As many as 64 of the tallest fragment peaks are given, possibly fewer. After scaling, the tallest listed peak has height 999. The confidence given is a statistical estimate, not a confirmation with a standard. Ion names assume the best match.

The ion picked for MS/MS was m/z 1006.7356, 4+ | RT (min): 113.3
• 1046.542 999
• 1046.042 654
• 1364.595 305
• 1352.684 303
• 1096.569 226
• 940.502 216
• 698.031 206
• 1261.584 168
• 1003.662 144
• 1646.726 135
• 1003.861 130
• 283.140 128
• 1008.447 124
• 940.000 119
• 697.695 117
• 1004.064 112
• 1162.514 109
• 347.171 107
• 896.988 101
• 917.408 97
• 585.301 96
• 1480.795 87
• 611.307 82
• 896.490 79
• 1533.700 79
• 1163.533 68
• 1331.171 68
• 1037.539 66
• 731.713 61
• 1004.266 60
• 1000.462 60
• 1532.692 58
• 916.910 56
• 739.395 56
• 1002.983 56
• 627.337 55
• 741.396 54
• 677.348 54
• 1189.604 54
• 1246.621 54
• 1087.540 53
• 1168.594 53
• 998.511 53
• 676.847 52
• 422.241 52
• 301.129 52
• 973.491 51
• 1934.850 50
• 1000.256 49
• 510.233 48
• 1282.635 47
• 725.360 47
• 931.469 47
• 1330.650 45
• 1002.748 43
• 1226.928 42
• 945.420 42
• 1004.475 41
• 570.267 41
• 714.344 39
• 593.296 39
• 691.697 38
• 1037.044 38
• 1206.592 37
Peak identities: 1046.542 = y19²⁺ iso1; 1046.042 = y19²⁺; 1364.595 = b12; 1352.684 = y12; 1096.569 = y20²⁺; 940.502 = y17²⁺ iso1; 698.031 = y19³⁺ iso1; 1261.584 = b11; 1646.726 = b15; 283.140 = int(PAN); 940.000 = y17²⁺; 697.695 = y19³⁺; 1162.514 = b10; 347.171 = b3; 896.988 = y16²⁺ iso1; 917.408 = b16²⁺ iso1; 585.301 = y4; 1480.795 = y13; 611.307 = int(PDSPTI); 896.490 = y16²⁺; 1533.700 = b14 iso1; 1037.539 = y19-NH3²⁺; 1532.692 = b14; 916.910 = b16²⁺; 677.348 = y12²⁺ iso1; 1189.604 = y21²⁺; 1246.621 = y22²⁺; 1168.594 = y10; 676.847 = y12²⁺; 422.241 = y3; 301.129 = int(NW); 510.233 = b4; 570.267 = int(PANWT); 714.344 = y5; 1037.044 = y19-H2O²⁺
Possible sequences: {"AFQYVETHGEVCPANWTPDSPTIKPSPAASKEYFQK": 0.90}
Mods: none | Molecular formula: C183H267N45O56S | Calculated mass: 4022.9149 Da | Precursor error: -0.4 ppm | Bonds covered: 17 of 35 | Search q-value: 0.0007 | From protein: Thioredoxin-dependent peroxide reductase, mitochondrial (PRDX3, P30048) | Protein positions: 218-253

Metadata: Organisms in this study: Homo sapiens and Mus musculus. The peptides result from digestion with trypsin. Measured on Q Exactive.